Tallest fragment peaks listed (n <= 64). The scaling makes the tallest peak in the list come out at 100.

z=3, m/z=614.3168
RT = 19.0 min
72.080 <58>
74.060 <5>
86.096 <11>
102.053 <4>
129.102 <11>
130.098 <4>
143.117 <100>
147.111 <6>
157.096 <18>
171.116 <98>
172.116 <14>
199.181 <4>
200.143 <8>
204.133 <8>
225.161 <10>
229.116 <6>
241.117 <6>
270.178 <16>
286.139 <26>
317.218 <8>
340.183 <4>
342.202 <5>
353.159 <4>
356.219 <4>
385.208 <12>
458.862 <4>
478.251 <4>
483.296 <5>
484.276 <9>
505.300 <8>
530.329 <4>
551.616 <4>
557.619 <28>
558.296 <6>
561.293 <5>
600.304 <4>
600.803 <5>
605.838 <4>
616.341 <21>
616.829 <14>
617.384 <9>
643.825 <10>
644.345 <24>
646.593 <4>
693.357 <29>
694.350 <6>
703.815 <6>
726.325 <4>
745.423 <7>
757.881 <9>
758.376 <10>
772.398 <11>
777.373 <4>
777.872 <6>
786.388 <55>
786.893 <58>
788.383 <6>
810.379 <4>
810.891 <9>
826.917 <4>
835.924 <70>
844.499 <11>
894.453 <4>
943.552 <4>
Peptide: AVVGEVSNSEHNLTSLGK
Conf.: 99%
Close rivals: none close
Modified residues: none; Theoretical neutral mass: 1839.9327 Da; Mass error: -2.2 ppm; Matched intensity: 73%; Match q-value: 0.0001; Species: Methylotuvimicrobium alcaliphilum; Observed mass: 1839.929 Da
Assignments:
| m/z | ion |
|---|---|
| 72.080 | imm. V |
| 74.060 | y1 2+ |
| 86.096 | imm. L/I |
| 129.102 | y1-H2O |
| 143.117 | a2 |
| 147.111 | y1 |
| 157.096 | int(VG) |
| 171.116 | b2 |
| 204.133 | y2 |
| 270.178 | b3 |
| 286.139 | int(VGE) |
| 317.218 | y3 |
| 385.208 | int(VVGE) |
| 505.300 | y5 |
| 557.619 | y16 3+ |
| 600.304 | y11 2+ |
| 600.803 | y11 2+ 13C |
| 643.825 | y12 2+ |
| 693.357 | y13 2+ |
| 757.881 | y14 2+ |
| 758.376 | y14 2+ 13C |
| 777.373 | y15-H2O 2+ |
| 777.872 | y15-NH3 2+ |
| 786.388 | y15 2+ |
| 786.893 | y15 2+ 13C |
| 810.891 | b16-NH3 2+ |
| 826.917 | y16-H2O 2+ |
| 835.924 | y16 2+ |

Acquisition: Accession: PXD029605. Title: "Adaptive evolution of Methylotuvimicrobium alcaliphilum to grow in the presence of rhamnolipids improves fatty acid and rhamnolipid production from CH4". This one is from Methylotuvimicrobium alcaliphilum 20Z. Sample details: material: cells; medium: Pi medium with methane. Protease for the digest: trypsin. MS instrument: 6550 iFunnel Q-TOF LC/MS.